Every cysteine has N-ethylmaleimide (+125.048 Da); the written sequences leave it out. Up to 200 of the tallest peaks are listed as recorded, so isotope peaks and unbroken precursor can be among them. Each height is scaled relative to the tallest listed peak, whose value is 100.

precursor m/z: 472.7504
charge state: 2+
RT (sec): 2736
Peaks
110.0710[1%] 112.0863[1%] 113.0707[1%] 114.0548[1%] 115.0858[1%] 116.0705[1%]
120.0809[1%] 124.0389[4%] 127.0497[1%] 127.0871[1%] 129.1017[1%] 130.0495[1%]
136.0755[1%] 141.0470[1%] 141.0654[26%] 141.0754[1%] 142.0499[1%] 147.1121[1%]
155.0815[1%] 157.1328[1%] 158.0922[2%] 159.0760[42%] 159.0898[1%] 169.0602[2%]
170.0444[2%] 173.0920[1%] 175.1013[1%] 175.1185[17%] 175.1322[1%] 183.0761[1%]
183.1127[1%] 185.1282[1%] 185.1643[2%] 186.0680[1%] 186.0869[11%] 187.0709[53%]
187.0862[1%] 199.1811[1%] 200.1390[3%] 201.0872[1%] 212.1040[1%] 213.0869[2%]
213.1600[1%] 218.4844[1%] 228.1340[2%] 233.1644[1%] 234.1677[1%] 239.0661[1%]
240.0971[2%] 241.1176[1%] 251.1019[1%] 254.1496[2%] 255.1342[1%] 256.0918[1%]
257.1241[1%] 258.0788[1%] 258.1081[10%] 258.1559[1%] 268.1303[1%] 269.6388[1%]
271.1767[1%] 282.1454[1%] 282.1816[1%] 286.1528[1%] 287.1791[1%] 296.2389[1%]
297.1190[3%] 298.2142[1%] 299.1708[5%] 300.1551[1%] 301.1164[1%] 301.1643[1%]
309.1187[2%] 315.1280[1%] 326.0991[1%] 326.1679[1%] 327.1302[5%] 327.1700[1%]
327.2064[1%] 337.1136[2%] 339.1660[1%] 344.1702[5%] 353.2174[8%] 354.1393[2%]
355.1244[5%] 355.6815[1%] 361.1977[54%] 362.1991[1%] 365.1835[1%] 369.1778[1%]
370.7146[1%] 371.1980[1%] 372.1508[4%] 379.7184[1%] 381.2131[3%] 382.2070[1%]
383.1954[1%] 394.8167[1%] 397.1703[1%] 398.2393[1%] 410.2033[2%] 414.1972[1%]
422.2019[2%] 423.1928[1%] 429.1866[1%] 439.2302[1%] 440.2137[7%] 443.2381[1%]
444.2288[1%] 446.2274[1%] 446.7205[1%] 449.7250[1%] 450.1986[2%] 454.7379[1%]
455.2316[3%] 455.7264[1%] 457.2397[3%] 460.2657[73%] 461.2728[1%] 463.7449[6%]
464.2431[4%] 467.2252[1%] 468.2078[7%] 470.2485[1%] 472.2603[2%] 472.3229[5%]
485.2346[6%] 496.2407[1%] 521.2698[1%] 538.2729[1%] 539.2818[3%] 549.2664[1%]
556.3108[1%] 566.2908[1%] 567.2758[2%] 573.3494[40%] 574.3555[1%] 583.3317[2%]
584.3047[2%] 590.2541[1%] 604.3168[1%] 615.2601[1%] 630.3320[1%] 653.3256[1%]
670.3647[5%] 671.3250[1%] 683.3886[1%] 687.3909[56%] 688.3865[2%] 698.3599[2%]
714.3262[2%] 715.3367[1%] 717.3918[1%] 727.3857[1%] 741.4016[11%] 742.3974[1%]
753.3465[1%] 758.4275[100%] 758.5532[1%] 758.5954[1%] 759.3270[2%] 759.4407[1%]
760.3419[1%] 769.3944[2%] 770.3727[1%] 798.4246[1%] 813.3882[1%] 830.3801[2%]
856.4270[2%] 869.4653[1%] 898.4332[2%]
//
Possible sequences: {"GEANLVWR": "very strong"}
Modified residues: none | Chemical formula: C42H65N13O12 | Precursor error: -1.4 ppm | Bond coverage: 6 of 7 | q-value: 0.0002 | Neutral mass: 943.486 Da | Residues the ladder does not order: G1-E2
Assigned peaks: 112.0863 (Imm-R-NH3), 158.0922 (y(1)-NH3), 159.0760 (a(2)), 159.0898 (Imm-W), 169.0602 (b(2)-H2O), 173.0920 (EA-CO internal), 175.1185 (y(1)), 183.0761 (EA-H2O internal), 185.1643 (LV-CO internal), 186.0869 (AN internal), 187.0709 (b(2)), 200.1390 (NL-CO internal), 201.0872 (EA internal), 213.1600 (LV internal), 228.1340 (NL internal), 240.0971 (b(3)-H2O), 258.1081 (b(3)), 286.1528 (VW internal), 287.1791 (y(4)++), 297.1190 (EAN-H2O internal), 299.1708 (ANL internal), 315.1280 (EAN internal), 344.1702 (y(2)-NH3), 354.1393 (b(4)-H2O), 355.1244 (b(4)-NH3), 361.1977 (y(2)), 362.1991 (y(2) M+1), 372.1508 (b(4)), 379.7184 (y(6)++), 398.2393 (ANLV internal), 443.2381 (y(3)-NH3), 457.2397 (a(5)), 460.2657 (y(3)), 461.2728 (y(3) M+1), 463.7449 (precursor-H2O++), 464.2431 (precursor-H2O++ M+1), 467.2252 (b(5)-H2O), 468.2078 (b(5)-NH3), 485.2346 (b(5)), 556.3108 (a(6)), 566.2908 (b(6)-H2O), 567.2758 (b(6)-NH3), 573.3494 (y(4)), 574.3555 (y(4) M+1), 584.3047 (b(6)), 670.3647 (y(5)-NH3), 687.3909 (y(5)), 741.4016 (y(6)-NH3), 758.4275 (y(6)), 869.4653 (y(7)-H2O)

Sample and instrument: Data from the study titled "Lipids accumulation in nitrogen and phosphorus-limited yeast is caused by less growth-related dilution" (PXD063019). The study covers Yarrowia lipolytica and Rhodotorula toruloides. Experimental condition: strain: IFO0880; material: cells; method: label-free data-dependent acquisition, Orbitrap Fusion Lumos. Digestion protease: trypsin. Tandem mass spectra were obtained by HCD.